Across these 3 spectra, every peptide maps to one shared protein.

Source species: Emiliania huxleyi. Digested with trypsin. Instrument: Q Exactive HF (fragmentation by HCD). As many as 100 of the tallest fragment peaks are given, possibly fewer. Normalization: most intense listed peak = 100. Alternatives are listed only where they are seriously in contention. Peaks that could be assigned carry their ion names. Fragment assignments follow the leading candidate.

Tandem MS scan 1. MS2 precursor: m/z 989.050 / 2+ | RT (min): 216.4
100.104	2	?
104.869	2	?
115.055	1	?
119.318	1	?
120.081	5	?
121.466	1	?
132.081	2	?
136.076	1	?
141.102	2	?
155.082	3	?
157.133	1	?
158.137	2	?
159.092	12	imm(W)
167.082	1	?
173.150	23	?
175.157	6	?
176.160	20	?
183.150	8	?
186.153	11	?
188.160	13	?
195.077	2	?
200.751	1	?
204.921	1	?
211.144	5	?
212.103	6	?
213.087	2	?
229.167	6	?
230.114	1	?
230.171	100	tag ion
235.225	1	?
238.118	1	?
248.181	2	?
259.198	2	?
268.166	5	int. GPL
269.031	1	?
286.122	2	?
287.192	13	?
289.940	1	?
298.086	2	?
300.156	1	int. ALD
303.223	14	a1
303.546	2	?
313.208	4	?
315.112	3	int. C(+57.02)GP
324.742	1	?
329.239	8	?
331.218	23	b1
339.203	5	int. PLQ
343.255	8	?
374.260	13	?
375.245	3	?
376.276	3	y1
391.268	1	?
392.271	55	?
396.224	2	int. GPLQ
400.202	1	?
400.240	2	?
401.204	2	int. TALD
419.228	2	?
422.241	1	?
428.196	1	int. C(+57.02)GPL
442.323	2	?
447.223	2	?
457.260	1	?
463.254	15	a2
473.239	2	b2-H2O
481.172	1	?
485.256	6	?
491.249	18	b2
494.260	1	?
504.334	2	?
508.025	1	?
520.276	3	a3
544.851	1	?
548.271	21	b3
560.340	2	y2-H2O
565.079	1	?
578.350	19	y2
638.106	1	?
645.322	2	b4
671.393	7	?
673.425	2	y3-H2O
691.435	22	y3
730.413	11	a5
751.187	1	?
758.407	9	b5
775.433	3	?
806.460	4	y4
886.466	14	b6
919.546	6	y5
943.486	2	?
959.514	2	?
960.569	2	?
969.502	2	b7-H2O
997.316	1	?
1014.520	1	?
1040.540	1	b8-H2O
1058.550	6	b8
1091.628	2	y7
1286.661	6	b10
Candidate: (+229.16)-TC(+57.02)GPLQTALDLW(+15.99)K(+229.16)
Match confidence: fairly confident

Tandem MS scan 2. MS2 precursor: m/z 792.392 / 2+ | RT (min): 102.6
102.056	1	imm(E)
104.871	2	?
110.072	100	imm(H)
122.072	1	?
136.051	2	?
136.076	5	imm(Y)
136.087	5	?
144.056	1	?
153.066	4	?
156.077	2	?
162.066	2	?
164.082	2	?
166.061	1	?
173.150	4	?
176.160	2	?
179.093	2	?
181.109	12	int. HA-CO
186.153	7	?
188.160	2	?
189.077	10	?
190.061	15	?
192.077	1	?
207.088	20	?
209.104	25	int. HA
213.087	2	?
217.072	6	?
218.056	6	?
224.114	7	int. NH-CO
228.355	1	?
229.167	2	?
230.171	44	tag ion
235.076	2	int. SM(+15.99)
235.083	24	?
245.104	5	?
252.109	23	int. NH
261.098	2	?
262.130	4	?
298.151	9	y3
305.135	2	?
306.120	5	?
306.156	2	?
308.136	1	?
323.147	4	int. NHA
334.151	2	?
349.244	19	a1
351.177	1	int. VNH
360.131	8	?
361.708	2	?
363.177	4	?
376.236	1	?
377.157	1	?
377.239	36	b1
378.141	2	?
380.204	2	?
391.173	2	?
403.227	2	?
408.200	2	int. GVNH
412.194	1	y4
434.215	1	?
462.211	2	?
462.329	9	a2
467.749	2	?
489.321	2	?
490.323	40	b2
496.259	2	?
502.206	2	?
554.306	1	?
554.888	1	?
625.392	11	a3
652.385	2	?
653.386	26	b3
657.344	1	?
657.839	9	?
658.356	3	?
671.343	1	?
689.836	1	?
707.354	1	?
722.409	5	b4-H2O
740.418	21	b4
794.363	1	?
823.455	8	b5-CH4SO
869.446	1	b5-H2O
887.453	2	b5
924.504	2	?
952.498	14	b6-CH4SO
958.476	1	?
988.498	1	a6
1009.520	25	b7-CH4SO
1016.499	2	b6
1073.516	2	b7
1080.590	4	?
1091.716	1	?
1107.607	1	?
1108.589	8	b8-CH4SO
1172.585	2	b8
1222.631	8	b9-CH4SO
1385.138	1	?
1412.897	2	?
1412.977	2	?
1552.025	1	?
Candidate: (+229.16)-FLYSM(+15.99)EGVNHAA
Match confidence: confident

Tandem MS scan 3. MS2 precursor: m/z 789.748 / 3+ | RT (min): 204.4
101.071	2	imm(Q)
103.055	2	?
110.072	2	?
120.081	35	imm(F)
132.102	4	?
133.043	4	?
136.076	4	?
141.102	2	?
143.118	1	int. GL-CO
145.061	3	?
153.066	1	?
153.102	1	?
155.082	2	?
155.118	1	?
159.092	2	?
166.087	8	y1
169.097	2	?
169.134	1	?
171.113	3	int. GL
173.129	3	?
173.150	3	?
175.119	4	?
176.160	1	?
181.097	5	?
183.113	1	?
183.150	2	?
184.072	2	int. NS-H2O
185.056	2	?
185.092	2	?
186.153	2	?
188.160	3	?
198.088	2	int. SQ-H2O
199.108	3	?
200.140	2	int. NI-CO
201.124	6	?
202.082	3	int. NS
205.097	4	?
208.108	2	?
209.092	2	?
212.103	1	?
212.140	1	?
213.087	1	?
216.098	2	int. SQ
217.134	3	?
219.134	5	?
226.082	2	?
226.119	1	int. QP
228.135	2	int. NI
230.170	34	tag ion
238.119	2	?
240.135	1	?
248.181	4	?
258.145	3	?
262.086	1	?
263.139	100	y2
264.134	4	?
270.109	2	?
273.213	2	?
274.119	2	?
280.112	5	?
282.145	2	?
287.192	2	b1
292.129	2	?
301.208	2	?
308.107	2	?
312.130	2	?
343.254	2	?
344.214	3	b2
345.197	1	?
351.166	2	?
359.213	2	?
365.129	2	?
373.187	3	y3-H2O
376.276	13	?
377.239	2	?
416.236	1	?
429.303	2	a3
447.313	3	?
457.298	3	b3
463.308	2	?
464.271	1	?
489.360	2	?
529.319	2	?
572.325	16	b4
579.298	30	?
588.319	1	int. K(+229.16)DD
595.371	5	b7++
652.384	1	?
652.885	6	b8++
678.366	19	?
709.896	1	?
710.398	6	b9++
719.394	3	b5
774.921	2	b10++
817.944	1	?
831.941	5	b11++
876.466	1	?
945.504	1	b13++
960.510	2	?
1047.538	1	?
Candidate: (+229.16)-GGLDFLK(+229.16)DDENINSQPF
Match confidence: confident

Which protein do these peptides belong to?
Ribulose bisphosphate carboxylase large chain (rbcL, Q4G3F4).

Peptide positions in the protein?
GGLDFLKDDENINSQPF (199-215), FLYSMEGVNHAA (222-233), TCGPLQTALDLWK (454-466).

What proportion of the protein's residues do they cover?
Coverage by residue: 42 of 488 (9%).